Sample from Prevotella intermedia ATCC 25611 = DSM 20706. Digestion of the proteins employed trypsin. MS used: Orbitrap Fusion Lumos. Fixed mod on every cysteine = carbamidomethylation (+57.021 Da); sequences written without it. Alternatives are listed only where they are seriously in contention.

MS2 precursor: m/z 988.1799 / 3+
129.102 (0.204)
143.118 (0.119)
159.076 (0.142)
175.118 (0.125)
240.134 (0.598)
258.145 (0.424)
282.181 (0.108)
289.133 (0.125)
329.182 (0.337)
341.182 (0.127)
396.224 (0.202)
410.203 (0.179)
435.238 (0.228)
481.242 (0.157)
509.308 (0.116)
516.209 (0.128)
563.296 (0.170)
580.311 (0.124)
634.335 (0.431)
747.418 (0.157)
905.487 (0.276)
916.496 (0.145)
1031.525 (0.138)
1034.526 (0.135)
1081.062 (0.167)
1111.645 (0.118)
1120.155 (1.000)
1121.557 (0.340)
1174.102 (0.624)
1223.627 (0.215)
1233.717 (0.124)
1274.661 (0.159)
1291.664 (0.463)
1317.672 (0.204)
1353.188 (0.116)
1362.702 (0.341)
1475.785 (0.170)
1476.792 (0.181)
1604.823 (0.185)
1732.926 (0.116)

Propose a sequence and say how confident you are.
ASVASTVWVDDVKELAGLSESAIAQCKK [high, 99%]

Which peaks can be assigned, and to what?
y21 2+ (1174.102); b3-H2O (240.134); y12 (1291.664); y5 (634.335); b3 (258.145); y13 (1362.702); y10 (1121.557); b4 (329.182); y8 (905.487); y3 (435.238); y22 2+ (1223.627); y1-H2O (129.102); y24 2+ (1317.672); y15 (1604.823); y14 M+1 (1476.792); y4 (563.296); y14 (1475.785); y20 2+ (1081.062); y6 (747.418); y17 2+ (916.496); b2 (159.076); y19 2+ (1031.525); y9 (1034.526); internal-WVDD (516.209); internal-CK (289.133); y25 2+ (1353.188); y16 (1732.926)

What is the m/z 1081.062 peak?
The peak at m/z 1081.062 is the ion y20 2+, which here means the last 20 residues (VDDVKELAGLSESAIAQCKK), charge 2+.

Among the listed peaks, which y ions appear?
y3, y4, y5, y6, y8, y9, y10, y12, y13, y14, y15, y16, y17, y19, y20, y21, y22, y24 and y25.

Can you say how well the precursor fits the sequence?
The m/z calculates to 988.1779, so the error is +2.1 ppm.

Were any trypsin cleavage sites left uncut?
The sequence shows 2: after K13 and K27.